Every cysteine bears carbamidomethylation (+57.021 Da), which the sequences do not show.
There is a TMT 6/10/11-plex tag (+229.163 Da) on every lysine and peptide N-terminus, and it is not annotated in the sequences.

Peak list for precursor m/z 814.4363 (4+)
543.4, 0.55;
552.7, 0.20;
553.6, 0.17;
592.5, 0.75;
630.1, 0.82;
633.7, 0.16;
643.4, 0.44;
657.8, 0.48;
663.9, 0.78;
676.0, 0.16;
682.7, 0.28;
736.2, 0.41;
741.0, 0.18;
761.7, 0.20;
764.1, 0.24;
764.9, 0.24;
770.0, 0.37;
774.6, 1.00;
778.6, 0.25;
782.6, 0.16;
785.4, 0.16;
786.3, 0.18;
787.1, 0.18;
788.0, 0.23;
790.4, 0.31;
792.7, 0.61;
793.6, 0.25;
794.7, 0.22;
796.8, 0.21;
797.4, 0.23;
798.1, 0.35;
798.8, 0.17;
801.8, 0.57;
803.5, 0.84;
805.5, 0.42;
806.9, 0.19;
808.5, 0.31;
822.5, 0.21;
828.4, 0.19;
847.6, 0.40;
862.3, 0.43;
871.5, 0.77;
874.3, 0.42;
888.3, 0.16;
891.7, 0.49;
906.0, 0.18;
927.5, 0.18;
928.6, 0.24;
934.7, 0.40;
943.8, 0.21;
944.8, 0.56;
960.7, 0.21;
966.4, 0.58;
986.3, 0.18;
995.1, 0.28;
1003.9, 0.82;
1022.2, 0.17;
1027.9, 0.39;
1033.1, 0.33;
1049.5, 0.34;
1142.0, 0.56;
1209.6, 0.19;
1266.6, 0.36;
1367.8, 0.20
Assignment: VVSHLQDKYVFITGCDSGFGNLLAR
Posterior probability: 99%
PTMs: only the fixed ones
Chemical formula: C141[13C]8H234N36[15N]2O41S
Calculated mass: 3253.7323 Da
Share of listed intensity explained: 30%
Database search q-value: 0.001
Stretches of unproven order: V1-F11, G20-L22, L23-A24
Marked peaks: 633.7: y12 2+, 643.4: y6, 663.9: b13 3+, 741.0: y14 2+, 774.6: b16 3+, 790.4: y7, 847.6: y8, 888.3: b11 2+, 934.7: y9, 944.8: b12 2+, 966.4: b22 3+, 986.3: b13-H2O 2+, 995.1: b13 2+, 1027.9: b24 3+, 1049.5: y10, 1209.6: y11, 1266.6: y12, 1367.8: y13

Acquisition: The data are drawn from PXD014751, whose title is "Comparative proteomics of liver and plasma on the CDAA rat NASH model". Source organism: Rattus norvegicus. The sample: strain: Han Wistar (RjHan:WI); time: 12 weeks on diet; diet: CDAA and CSAA animals mixed in one TMT plex. Enzymatic digestion was performed using trypsin. Fragmentation: CID; instrument: Orbitrap Fusion Lumos. Fragment m/z values are accurate only to about 0.5.